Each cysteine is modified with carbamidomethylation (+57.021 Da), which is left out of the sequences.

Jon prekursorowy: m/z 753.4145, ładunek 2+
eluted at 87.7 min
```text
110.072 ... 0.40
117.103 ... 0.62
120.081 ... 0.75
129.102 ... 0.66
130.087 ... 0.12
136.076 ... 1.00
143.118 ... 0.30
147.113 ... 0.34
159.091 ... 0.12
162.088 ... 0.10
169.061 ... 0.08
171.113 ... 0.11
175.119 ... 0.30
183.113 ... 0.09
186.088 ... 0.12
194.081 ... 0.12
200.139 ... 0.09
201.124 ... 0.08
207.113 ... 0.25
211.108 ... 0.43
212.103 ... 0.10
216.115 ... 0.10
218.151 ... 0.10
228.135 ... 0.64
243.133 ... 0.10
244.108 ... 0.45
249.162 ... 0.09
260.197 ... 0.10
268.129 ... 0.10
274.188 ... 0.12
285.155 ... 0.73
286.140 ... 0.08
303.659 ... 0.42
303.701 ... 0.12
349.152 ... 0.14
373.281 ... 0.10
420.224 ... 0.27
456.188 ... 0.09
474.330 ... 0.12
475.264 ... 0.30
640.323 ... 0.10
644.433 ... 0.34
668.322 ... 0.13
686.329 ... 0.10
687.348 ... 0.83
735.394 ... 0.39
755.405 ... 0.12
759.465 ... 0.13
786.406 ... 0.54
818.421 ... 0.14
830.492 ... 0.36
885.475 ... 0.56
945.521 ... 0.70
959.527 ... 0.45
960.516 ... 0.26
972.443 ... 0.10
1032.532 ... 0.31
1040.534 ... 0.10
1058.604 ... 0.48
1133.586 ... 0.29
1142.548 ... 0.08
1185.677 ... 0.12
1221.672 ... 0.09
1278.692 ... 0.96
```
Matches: {"VQGYIDADGLTLLK": "99%"}
Molecular formula: C68H112N16O22 | Mass error: +0.5 ppm | Cleavages seen: 11 of 13 | Protein's organism: Streptococcus mutans | Neutral mass: 1504.814 Da | Order not shown by the fragments: V1-Q2, G9-L10
Marked peaks:
Y immonium	136.076
y12	1278.692
b3	285.155
y9	945.521
y1-H2O	129.102
b2	228.135
y10	1058.604
b2-NH3	211.108
y8	830.492
y1	147.113
y6	644.433
int. QGY	349.152
y7	759.465
y1-NH3	130.087
y4	474.330
y3	373.281
b3-NH3	268.129
y2	260.197
y11	1221.672
a2	200.139
int. DGL	286.140

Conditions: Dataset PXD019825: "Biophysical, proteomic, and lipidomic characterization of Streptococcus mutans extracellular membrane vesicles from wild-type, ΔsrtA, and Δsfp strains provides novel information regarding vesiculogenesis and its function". The sample under study is from Streptococcus mutans serotype C. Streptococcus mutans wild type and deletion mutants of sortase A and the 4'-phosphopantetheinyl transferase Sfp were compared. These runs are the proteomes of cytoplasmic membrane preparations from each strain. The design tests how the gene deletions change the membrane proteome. Conditions of this sample: material: cytoplasmic membrane; medium: Terleckyj defined medium; genotype: wild type. Enzyme: trypsin. Acquisition instrument: Q Exactive HF.